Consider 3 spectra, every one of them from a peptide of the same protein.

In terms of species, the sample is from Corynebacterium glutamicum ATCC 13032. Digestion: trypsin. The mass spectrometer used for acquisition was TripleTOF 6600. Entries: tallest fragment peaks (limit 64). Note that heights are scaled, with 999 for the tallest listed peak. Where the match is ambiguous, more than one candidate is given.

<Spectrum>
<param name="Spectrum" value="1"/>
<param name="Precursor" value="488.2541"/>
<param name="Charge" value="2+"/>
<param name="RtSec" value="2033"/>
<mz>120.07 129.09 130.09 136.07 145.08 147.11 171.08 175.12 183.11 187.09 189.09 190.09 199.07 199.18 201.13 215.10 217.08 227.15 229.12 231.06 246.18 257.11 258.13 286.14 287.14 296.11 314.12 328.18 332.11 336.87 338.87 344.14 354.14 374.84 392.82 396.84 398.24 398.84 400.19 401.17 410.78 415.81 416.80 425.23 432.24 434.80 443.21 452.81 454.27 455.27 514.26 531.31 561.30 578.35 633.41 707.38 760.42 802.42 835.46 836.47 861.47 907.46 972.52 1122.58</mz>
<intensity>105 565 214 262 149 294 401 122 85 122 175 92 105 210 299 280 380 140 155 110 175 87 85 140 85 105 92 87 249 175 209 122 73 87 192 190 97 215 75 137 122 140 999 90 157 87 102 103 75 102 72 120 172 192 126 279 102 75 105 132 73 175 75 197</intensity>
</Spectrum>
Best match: TDDIVDAVK
Assignment confidence: secure, 99%
Alternatives: nothing close
Identified fragments:
| m/z | ion |
|---|---|
| 130.09 | y1-17 |
| 147.11 | y1 |
| 189.09 | a2 |
| 199.07 | b2-18 |
| 217.08 | b2 |
| 246.18 | y2 |
| 332.11 | b3 |
| 432.24 | y4 |
| 531.31 | y5 |

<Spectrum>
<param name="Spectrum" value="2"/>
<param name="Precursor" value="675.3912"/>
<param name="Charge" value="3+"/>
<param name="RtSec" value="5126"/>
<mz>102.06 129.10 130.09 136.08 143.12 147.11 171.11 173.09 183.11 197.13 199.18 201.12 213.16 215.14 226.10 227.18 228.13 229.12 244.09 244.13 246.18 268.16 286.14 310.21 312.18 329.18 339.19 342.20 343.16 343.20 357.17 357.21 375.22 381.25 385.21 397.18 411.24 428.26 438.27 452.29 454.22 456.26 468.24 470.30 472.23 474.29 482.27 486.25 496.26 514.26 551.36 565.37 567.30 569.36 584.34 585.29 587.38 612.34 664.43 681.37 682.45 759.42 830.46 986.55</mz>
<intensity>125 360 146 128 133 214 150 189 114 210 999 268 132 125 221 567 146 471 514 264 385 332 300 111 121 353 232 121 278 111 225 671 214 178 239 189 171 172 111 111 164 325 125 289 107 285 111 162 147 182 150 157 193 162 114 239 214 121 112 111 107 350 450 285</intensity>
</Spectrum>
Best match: LILTAAVENLGVAGDIVEVK
Assignment confidence: secure, 99%
Alternatives: nothing close
Identified fragments:
| m/z | ion |
|---|---|
| 102.06 | immonium E |
| 129.10 | y1-18 |
| 130.09 | y1-17 |
| 147.11 | y1 |
| 199.18 | a2 |
| 227.18 | b2 |
| 228.13 | internal-GVA |
| 244.09 | internal-AGD |
| 244.13 | internal-TAA |
| 246.18 | y2 |
| 286.14 | internal-GDI |
| 342.20 | internal-IVE |
| 343.16 | internal-VEN |
| 357.21 | y3-18 |
| 375.22 | y3 |
| 385.21 | internal-GDIV |
| 456.26 | y9-18^2 |
| 474.29 | y4 |
| 565.37 | b6-18 |
| 569.36 | y5-18 |
| 587.38 | y5 |
| 664.43 | b7-18 |
| 682.45 | b7 |
| 759.42 | y7 |
| 830.46 | y8 |
| 986.55 | y10 |

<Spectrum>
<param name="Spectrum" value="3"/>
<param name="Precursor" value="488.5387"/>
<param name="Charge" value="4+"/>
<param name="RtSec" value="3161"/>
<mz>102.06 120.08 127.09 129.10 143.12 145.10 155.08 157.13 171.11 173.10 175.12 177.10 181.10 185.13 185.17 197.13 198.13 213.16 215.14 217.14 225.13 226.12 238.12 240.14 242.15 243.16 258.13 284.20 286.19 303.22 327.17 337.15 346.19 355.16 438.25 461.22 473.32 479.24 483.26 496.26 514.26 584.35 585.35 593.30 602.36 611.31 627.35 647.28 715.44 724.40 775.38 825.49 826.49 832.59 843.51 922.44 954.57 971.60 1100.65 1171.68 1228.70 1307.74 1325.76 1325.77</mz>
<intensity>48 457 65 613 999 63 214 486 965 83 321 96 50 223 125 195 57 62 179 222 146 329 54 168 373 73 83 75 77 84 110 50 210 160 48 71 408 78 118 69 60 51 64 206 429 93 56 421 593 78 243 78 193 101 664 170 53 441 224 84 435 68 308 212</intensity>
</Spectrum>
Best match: GLAIVATPGAEKQIEGIKR
Assignment confidence: secure, 99%
Alternatives: nothing close
Identified fragments:
| m/z | ion |
|---|---|
| 102.06 | immonium E |
| 127.09 | internal-PG-28 |
| 143.12 | a2 |
| 155.08 | internal-PG |
| 157.13 | internal-LA-28 |
| 171.11 | b2 |
| 175.12 | y1 |
| 185.13 | internal-LA |
| 185.17 | internal-IV-28 |
| 213.16 | internal-IV |
| 226.12 | internal-PGA |
| 242.15 | b3 |
| 284.20 | internal-AIV |
| 286.19 | y2-17 |
| 303.22 | y2 |
| 327.17 | internal-ATPG |
| 355.16 | internal-PGAE |
| 473.32 | y4 |
| 483.26 | internal-PGAEK |
| 584.35 | y5-18 |
| 585.35 | y5-17 |
| 602.36 | y5 |
| 715.44 | y6 |
| 825.49 | y7-18 |
| 826.49 | y7-17 |
| 843.51 | y7 |
| 954.57 | y8-17 |
| 971.60 | y8 |
| 1100.65 | y9 |
| 1171.68 | y10 |
| 1228.70 | y11 |
| 1307.74 | y12-18 |
| 1325.76 | y12 |
Probable co-eluting peptide: ELGFPFKGEDGNR (3+, m/z 489.24): y3 346.19, y6 647.28, y7 775.38, y8 922.44

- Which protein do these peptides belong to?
  Large ribosomal subunit protein bL9 (rplI, Q8NLG1).

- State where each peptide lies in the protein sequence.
  LILTAAVENLGVAGDIVEVK (3-22), GLAIVATPGAEKQIEGIKR (34-52), TDDIVDAVK (96-104).

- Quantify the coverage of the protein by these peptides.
  48 of 150 residues (32%).